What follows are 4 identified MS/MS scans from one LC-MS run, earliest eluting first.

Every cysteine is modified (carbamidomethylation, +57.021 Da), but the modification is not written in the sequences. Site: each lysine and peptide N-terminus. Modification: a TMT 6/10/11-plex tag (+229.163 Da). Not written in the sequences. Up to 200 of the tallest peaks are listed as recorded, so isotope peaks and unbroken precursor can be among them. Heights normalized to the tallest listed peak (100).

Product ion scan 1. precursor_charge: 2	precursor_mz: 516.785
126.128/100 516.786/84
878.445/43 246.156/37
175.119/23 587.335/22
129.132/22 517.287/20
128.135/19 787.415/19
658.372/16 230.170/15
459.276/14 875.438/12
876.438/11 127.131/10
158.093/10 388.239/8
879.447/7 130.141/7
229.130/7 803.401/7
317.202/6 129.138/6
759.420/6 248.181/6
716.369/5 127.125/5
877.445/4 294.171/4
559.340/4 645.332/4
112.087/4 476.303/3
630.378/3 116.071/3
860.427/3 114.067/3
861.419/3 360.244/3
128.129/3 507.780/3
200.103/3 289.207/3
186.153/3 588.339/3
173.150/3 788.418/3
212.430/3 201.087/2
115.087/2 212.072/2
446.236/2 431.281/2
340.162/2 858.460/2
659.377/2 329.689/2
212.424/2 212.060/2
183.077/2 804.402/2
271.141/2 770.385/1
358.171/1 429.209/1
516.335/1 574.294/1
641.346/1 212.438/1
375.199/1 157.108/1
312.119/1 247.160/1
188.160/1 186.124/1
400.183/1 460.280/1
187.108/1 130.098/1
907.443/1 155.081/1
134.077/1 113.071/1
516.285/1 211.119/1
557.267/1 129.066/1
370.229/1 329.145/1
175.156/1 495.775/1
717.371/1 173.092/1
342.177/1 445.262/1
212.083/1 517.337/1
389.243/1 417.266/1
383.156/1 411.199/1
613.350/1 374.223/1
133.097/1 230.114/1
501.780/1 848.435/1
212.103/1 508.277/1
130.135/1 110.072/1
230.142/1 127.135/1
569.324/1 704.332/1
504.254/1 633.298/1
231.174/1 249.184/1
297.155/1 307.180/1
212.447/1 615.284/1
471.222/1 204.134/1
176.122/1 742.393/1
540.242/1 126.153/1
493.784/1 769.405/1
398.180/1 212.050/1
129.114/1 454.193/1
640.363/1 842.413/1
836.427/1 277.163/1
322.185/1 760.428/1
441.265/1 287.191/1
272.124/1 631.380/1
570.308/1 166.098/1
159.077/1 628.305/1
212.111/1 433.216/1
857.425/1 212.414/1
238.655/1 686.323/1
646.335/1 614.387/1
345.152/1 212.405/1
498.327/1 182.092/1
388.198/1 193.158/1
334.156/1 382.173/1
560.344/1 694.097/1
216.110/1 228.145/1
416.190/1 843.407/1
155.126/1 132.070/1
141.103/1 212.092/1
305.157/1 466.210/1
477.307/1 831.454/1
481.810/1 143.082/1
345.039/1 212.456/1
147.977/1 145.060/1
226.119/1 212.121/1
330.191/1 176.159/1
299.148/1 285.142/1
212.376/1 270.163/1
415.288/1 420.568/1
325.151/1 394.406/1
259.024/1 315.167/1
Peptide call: SAAQAEAR
Est. probability: 0.99
Elemental formula: C39[13C]4H74N13[15N]O15
Intensity explained: 75%
Residues whose order the peaks leave open: none
Labelled peaks:
m/z 175.119: y1
m/z 246.156: y2
m/z 375.199: y3
m/z 446.236: y4
m/z 574.294: y5
m/z 645.332: y6
m/z 716.369: y7
m/z 317.202: b1
m/z 388.239: b2
m/z 459.276: b3
m/z 587.335: b4
m/z 658.372: b5
m/z 787.415: b6
m/z 858.460: b7
m/z 157.108: y1-H2O
m/z 158.093: y1-NH3
m/z 228.145: y2-H2O
m/z 229.130: y2-NH3
m/z 358.171: y3-NH3
m/z 429.209: y4-NH3
m/z 557.267: y5-NH3
m/z 628.305: y6-NH3
m/z 370.229: b2-H2O
m/z 441.265: b3-H2O
m/z 569.324: b4-H2O
m/z 570.308: b4-NH3
m/z 640.363: b5-H2O
m/z 641.346: b5-NH3
m/z 769.405: b6-H2O
m/z 770.385: b6-NH3
m/z 289.207: a1
m/z 360.244: a2
m/z 431.281: a3
m/z 559.340: a4
m/z 630.378: a5
m/z 759.420: a6
m/z 507.780: parent-H2O^2
m/z 516.786: parent^2
m/z 115.087: int AA-CO
m/z 143.082: int AA
m/z 173.092: int AE-CO
m/z 183.077: int AE-H2O
m/z 200.103: int AQ
m/z 201.087: int AE
m/z 271.141: int AAQ
m/z 272.124: int AEA
m/z 329.145: int QAE
m/z 342.177: int AAQA
m/z 400.183: int AQAE
m/z 112.087: imm(R-NH3)
m/z 129.114: imm(R)
m/z 230.170: whole tag
m/z 126.128: reporter ion
m/z 127.125: reporter ion
m/z 127.131: reporter ion
m/z 127.135: reporter ion
m/z 128.129: reporter ion
m/z 128.135: reporter ion
m/z 129.132: reporter ion
m/z 129.138: reporter ion
m/z 130.135: reporter ion
m/z 130.141: reporter ion
m/z 176.122: y1 iso1
m/z 231.174: whole tag iso1
m/z 247.160: y2 iso1
m/z 389.243: b2 iso1
m/z 460.280: b3 iso1
m/z 517.287: parent^2 iso1
m/z 560.344: a4 iso1
m/z 588.339: b4 iso1
m/z 631.380: a5 iso1
m/z 646.335: y6 iso1
m/z 659.377: b5 iso1
m/z 717.371: y7 iso1
m/z 760.428: a6 iso1
m/z 788.418: b6 iso1

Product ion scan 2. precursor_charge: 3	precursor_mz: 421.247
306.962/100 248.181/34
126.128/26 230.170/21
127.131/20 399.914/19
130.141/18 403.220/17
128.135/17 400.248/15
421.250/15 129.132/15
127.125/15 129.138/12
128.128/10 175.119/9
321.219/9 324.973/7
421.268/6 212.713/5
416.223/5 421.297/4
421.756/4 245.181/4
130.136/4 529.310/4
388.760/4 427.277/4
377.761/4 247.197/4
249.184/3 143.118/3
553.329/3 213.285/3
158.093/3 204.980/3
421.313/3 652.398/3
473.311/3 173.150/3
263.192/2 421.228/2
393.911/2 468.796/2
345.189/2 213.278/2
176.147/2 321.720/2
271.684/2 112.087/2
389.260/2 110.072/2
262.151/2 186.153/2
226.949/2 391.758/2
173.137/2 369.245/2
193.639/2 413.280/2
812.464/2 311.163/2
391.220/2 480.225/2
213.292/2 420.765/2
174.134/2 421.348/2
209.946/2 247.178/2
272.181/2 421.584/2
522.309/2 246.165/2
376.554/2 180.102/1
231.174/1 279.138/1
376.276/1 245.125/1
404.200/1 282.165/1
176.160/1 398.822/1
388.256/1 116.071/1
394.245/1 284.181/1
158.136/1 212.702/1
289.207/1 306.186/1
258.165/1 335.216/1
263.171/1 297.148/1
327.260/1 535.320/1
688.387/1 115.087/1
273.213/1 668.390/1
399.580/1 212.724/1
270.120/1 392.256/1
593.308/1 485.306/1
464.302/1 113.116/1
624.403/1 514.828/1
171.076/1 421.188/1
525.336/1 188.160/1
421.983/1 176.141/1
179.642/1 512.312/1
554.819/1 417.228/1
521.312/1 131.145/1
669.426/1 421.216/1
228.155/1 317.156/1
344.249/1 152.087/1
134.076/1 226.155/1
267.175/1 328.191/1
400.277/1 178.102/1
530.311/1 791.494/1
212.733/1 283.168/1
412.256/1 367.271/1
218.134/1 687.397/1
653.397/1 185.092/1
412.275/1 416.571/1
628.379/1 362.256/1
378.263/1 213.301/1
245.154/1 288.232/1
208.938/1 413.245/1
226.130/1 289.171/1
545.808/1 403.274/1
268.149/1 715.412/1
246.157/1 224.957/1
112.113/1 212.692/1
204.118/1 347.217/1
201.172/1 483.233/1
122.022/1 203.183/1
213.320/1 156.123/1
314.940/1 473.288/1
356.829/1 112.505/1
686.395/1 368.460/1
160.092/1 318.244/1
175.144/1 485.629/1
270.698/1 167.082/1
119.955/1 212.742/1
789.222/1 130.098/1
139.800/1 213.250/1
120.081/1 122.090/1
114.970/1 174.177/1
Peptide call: RPSVLAM(ox)SR
Est. probability: 0.90
Elemental formula: C50[13C]4H97N16[15N]O15S
Intensity explained: 42%
Protein match: Transketolase (Synpcc7942_0538, Q31QU9)
Residues whose order the peaks leave open: P2-V4
Labelled peaks:
m/z 175.119: y1
m/z 262.151: y2
m/z 480.225: y4
m/z 593.308: y5
m/z 193.639: b1^2
m/z 669.426: b4
m/z 335.216: b4^2
m/z 391.758: b5^2
m/z 427.277: b6^2
m/z 158.093: y1-NH3
m/z 245.125: y2-NH3
m/z 345.189: y3-CH4SO
m/z 416.223: y4-CH4SO
m/z 529.310: y5-CH4SO
m/z 628.379: y6-CH4SO
m/z 715.412: y7-CH4SO
m/z 812.464: y8-CH4SO
m/z 553.329: b3-NH3
m/z 652.398: b4-NH3
m/z 399.914: parent-CH4SO^3
m/z 421.250: parent^3
m/z 112.087: imm(R-NH3)
m/z 230.170: whole tag
m/z 126.128: reporter ion
m/z 127.125: reporter ion
m/z 127.131: reporter ion
m/z 128.128: reporter ion
m/z 128.135: reporter ion
m/z 129.132: reporter ion
m/z 129.138: reporter ion
m/z 130.136: reporter ion
m/z 130.141: reporter ion
m/z 131.145: reporter ion
m/z 231.174: whole tag iso1
m/z 392.256: b5^2 iso1
m/z 400.248: parent-CH4SO^3 iso1
m/z 417.228: y4-CH4SO iso1
m/z 530.311: y5-CH4SO iso1
m/z 653.397: b4-NH3 iso1

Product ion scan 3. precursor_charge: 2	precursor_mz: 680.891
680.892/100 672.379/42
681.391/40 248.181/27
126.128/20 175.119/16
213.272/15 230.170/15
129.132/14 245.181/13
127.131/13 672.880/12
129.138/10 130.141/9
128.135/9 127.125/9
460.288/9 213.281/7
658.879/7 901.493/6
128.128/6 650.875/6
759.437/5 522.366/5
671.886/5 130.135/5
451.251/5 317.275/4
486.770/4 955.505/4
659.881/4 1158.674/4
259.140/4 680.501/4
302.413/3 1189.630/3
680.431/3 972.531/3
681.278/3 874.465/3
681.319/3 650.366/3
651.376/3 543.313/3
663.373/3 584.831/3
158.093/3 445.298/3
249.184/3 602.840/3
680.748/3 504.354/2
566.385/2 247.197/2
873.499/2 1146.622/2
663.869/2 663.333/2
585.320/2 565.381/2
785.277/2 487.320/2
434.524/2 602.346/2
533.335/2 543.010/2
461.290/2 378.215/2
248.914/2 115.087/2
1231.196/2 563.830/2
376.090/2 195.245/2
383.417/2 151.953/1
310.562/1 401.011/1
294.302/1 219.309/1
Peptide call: TRDVAEALTR
Est. probability: 0.99
Elemental formula: C54[13C]4H102N17[15N]O19
Intensity explained: 69%
Protein match: Large ribosomal subunit protein uL4 (rplD, Q31L08)
Residues whose order the peaks leave open: T1-R2, V4-E6
Labelled peaks:
m/z 175.119: y1
m/z 460.288: y4
m/z 759.437: y7
m/z 874.465: y8
m/z 487.320: b2
m/z 602.346: b3
m/z 901.493: b6
m/z 451.251: b6^2
m/z 972.531: b7
m/z 486.770: b7^2
m/z 543.313: b8^2
m/z 158.093: y1-NH3
m/z 259.140: y2-NH3
m/z 585.320: b3-NH3
m/z 378.215: b5-NH3^2
m/z 955.505: b7-NH3
m/z 584.831: b9-H2O^2
m/z 873.499: a6
m/z 671.886: parent-H2O^2
m/z 672.379: parent-NH3^2
m/z 680.892: parent^2
m/z 230.170: whole tag
m/z 126.128: reporter ion
m/z 127.125: reporter ion
m/z 127.131: reporter ion
m/z 128.128: reporter ion
m/z 128.135: reporter ion
m/z 129.132: reporter ion
m/z 129.138: reporter ion
m/z 130.135: reporter ion
m/z 130.141: reporter ion
m/z 461.290: y4 iso1
m/z 672.880: parent-NH3^2 iso1
m/z 681.391: parent^2 iso1

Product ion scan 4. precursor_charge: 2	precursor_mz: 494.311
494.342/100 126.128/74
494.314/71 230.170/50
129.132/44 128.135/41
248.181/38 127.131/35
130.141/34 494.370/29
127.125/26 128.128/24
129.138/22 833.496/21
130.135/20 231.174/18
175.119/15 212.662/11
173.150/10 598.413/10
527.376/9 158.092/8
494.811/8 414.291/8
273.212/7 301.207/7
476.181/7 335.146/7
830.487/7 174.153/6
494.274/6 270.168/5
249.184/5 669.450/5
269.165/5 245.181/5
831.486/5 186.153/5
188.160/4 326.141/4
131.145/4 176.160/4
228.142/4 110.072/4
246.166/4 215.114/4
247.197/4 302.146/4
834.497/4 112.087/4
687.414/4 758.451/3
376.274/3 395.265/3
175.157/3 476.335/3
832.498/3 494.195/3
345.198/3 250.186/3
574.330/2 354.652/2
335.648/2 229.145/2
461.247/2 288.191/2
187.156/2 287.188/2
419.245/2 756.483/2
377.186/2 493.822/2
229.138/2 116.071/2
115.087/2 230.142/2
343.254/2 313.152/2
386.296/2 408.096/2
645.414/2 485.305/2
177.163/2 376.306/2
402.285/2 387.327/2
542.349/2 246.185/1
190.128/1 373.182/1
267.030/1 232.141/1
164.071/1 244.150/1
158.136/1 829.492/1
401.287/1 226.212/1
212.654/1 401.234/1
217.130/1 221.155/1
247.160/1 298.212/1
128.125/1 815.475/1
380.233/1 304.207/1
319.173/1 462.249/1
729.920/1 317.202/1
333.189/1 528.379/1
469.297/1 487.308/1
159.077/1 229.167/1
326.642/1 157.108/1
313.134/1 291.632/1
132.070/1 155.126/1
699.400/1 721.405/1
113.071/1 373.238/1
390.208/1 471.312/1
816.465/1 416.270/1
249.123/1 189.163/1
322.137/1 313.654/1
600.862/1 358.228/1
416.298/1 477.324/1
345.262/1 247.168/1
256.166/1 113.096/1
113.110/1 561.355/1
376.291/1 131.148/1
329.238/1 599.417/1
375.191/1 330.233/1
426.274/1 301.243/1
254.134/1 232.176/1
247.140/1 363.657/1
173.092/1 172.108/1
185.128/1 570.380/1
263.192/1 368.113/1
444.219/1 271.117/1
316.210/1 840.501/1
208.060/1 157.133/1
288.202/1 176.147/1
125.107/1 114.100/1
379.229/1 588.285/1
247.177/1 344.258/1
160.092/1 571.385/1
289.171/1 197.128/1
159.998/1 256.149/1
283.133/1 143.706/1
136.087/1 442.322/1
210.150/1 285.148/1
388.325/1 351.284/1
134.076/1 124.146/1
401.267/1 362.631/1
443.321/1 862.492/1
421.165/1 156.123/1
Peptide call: ALLAASGR
Est. probability: 0.99
Elemental formula: C40[13C]4H79N12[15N]O12
Intensity explained: 54%
Residues whose order the peaks leave open: none
Labelled peaks:
m/z 175.119: y1
m/z 232.141: y2
m/z 319.173: y3
m/z 390.208: y4
m/z 461.247: y5
m/z 574.330: y6
m/z 687.414: y7
m/z 301.207: b1
m/z 414.291: b2
m/z 527.376: b3
m/z 598.413: b4
m/z 669.450: b5
m/z 756.483: b6
m/z 157.108: y1-H2O
m/z 158.092: y1-NH3
m/z 215.114: y2-NH3
m/z 302.146: y3-NH3
m/z 373.182: y4-NH3
m/z 444.219: y5-NH3
m/z 273.212: a1
m/z 386.296: a2
m/z 485.305: parent-H2O^2
m/z 494.314: parent^2
m/z 256.166: int LAA
m/z 298.212: int LLA
m/z 112.087: imm(R-NH3)
m/z 230.170: whole tag
m/z 126.128: reporter ion
m/z 127.125: reporter ion
m/z 127.131: reporter ion
m/z 128.125: reporter ion
m/z 128.128: reporter ion
m/z 128.135: reporter ion
m/z 129.132: reporter ion
m/z 129.138: reporter ion
m/z 130.135: reporter ion
m/z 130.141: reporter ion
m/z 131.145: reporter ion
m/z 131.148: reporter ion
m/z 231.174: whole tag iso1
m/z 232.176: whole tag iso2
m/z 462.249: y5 iso1
m/z 528.379: b3 iso1
m/z 599.417: b4 iso1

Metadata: organism=Synechococcus elongatus PCC 7942 = FACHB-805. Acetone precipitation, TFE-assisted reduction/alkylation, trypsin/LysC digestion, C18 StageTip cleanup, TMT labelling and pooling; nanoLC C18 125-min gradient on Q Exactive HF-X, top-15 HCD DDA. Sample details: strain: PCC 7942; method: TMT labelling, nanoLC-MS/MS Q Exactive HF-X, HCD DDA; mixed conditions: uninduced, 2 h induced, 4 h induced degron system (3 replicates each). Enzyme: trypsin.